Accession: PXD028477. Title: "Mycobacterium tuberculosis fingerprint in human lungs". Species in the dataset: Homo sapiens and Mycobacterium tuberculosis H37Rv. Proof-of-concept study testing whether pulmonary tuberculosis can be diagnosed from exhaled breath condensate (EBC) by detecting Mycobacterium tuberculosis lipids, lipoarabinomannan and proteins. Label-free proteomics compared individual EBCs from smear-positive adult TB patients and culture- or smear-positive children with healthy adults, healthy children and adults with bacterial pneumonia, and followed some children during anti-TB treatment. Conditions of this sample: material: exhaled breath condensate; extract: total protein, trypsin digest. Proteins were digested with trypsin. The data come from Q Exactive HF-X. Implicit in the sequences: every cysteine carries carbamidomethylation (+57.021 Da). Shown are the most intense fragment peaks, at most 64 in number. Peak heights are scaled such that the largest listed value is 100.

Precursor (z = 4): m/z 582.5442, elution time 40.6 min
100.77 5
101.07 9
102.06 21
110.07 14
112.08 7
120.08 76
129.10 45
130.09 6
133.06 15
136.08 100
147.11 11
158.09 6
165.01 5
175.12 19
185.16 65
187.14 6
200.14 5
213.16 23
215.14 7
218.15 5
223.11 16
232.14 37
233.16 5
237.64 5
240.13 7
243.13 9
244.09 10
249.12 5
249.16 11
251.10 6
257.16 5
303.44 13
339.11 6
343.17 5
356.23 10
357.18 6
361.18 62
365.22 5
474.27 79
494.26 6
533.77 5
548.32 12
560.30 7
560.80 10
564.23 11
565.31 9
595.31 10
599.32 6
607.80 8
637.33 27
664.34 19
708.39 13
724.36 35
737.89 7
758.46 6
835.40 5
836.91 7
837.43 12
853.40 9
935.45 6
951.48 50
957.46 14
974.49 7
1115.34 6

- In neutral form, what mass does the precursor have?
  Take the m/z, subtract 1.00728, multiply what remains by 4, and you get 2326.148 Da.

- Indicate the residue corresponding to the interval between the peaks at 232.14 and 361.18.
  The observed gap, 129.04, agrees with the residue mass of glutamate (E), 129.04.

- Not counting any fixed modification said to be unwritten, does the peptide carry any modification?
  No.

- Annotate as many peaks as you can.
  y_1 +R 175.12
y_2 +G 232.14
y_3 +E 361.18
y_4 +I 474.27
y_4++ 237.64
y_5 +Y 637.33
y_6 +S 724.36
y_7 +E 853.40
b_2 +KQ 257.16
b_3 +V 356.23
b_5 +QD 599.32
b_8 +QTE 957.46
b_10++ +KE 607.80
b_11++ +L 664.34
y_1-NH3 158.09
y_3-H2O 343.17
y_7-H2O 835.40
b_2-NH3 240.13
b_2-H2O++ 120.08
b_14-H2O++ 836.91
internal EL-CO 215.14
internal SY-CO 223.11
internal EL 243.13
internal QD 244.09
internal SY 251.10
imm. Q 101.07
imm. E 102.06
imm. Y 136.08

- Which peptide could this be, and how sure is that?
  KQVQDQTEKELFESYIEGR (99%)

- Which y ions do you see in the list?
  y1, y2, y3, y4, y5, y6 and y7.

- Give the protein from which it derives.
  Prothrombin (F2, P00735, Bos taurus), residues 348 to 366.

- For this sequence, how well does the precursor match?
  Against the calculated m/z of 582.5433, the error is +1.5 ppm.